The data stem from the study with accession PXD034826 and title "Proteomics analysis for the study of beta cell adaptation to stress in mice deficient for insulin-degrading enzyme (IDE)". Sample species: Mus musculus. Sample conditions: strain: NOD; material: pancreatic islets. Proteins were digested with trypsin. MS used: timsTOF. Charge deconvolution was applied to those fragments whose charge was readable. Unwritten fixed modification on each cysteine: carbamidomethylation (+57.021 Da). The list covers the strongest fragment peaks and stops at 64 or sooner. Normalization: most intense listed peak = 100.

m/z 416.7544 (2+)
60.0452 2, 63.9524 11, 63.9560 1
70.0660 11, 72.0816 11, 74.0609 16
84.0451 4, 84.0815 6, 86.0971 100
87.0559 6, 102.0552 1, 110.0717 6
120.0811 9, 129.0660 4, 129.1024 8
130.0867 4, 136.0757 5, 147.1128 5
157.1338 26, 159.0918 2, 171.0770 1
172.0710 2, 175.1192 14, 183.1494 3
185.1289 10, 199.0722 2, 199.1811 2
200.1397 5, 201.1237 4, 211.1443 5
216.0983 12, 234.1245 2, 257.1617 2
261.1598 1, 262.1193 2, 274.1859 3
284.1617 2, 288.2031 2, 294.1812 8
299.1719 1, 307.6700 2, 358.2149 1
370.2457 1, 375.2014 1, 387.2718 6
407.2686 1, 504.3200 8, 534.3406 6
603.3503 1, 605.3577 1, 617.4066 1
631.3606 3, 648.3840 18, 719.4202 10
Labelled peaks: 175.1192 [y_1], 274.1859 [y_2], 387.2718 [y_3], 534.3406 [y_4], 648.3840 [y_5], 719.4202 [y_6], 185.1289 [b_2], 299.1719 [b_3], 257.1617 [y_2-NH3], 370.2457 [y_3-NH3], 631.3606 [y_5-NH3], 157.1338 [a_2], 234.1245 [internal NF-CO], 261.1598 [internal FL], 262.1193 [internal NF], 375.2014 [internal NFL], 72.0816 [V immonium], 86.0971 [L/I immonium], 87.0559 [N immonium], 120.0811 [F immonium]
Peptide: LANFLVR (high, 99%)
Elemental formula: C39H65N11O9; Matched intensity: 61%; Backbone bonds with an ion: 6 of 6; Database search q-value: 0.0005; Taxon: Mus musculus; Measured neutral mass: 831.494 Da; Residues the ladder does not order: none